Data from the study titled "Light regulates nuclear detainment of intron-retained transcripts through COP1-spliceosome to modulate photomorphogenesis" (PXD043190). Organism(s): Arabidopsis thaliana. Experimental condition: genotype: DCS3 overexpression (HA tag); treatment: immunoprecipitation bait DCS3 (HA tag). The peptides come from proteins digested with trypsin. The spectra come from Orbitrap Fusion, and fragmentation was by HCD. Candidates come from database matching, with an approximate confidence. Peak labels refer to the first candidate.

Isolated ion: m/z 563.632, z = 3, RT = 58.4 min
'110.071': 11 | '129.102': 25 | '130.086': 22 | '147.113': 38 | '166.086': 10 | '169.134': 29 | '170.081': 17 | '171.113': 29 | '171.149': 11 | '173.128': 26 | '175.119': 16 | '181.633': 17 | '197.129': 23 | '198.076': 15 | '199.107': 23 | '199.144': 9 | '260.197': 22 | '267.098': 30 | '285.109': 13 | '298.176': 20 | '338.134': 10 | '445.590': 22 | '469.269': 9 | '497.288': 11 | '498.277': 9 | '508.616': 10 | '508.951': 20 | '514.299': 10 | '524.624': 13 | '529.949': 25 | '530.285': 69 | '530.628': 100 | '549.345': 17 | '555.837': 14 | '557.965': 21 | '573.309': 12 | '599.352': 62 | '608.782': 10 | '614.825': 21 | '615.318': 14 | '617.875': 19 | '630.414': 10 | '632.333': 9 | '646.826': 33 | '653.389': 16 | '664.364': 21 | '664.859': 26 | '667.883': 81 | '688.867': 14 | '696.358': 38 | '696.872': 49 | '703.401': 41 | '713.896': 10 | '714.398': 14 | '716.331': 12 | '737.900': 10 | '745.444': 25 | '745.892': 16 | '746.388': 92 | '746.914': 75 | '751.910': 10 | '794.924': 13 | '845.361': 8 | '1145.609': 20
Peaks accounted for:
y(1): 147.113
y(12)^2+: 696.358
y(11)^2+: 646.826
a(2): 171.113
y(14)^3+: 529.949
y(1)-18: 129.102
y(6): 745.444
b(2): 199.107
y(2): 260.197
y(1)-17: 130.086
y(11)-64^2+: 614.825
y(10): 1145.609
b(3): 298.176
y(13)^2+: 745.892
y(13)-64^2+ isotope: 714.398
b(7): 716.331
y(10)^2+: 573.309
y(5): 630.414
y(13)-64^2+: 713.896
b(8): 845.361
Peptide: TPVVM[+15.9949]GDEVDKEILK (confidence 99%)
Modifications: oxidation on M5 | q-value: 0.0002 | Observed mass: 1687.874 Da | Order not fixed by the main ion series: G6-D7, K11-I13